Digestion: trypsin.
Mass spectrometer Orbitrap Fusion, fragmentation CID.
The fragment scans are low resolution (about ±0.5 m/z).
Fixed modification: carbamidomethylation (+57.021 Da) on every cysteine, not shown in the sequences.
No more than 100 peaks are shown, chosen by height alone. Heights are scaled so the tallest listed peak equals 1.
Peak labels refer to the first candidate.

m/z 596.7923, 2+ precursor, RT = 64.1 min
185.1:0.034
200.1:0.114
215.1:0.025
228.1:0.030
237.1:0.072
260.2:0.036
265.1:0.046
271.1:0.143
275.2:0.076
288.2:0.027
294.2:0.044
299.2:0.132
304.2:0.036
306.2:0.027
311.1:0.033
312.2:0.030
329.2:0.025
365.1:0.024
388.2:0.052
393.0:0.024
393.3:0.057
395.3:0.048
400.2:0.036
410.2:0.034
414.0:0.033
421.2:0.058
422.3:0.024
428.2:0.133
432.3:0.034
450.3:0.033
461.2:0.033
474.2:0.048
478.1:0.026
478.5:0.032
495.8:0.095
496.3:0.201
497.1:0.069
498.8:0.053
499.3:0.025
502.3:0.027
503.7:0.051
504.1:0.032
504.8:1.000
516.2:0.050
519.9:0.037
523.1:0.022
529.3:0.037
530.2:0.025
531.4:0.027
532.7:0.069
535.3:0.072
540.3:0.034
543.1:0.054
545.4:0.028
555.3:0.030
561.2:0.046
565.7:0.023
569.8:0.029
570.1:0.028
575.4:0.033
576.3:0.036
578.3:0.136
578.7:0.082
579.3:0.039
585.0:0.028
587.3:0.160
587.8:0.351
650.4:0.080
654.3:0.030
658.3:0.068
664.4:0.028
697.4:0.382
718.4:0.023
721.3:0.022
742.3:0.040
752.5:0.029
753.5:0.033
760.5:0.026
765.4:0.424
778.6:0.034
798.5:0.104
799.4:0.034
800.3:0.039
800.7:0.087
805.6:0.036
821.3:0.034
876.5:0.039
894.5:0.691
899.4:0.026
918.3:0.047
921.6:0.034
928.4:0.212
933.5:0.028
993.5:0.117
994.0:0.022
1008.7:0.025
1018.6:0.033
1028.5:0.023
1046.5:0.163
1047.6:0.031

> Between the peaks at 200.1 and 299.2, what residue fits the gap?
Gap 99.1: valine (V), residue mass 99.1.

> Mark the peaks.
275.2 y2 +QK, 388.2 y3 +L, 535.3 y4 +F, 650.4 y5 +D, 765.4 y6 +D, 894.5 y7 +E, 993.5 y8 +V, 200.1 b3 +AGA, 299.2 b4 +V, 428.2 b5 +E, 658.3 b7 +DD, 918.3 b9 +FL, 1046.5 b10 +Q, 410.2 b5-H2O, 1028.5 b10-H2O, 271.1 a4, 587.8 parent-H2O(2+)

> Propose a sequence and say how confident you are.
AGAVEDDFLQK (99%)

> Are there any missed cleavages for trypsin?
Count: 0.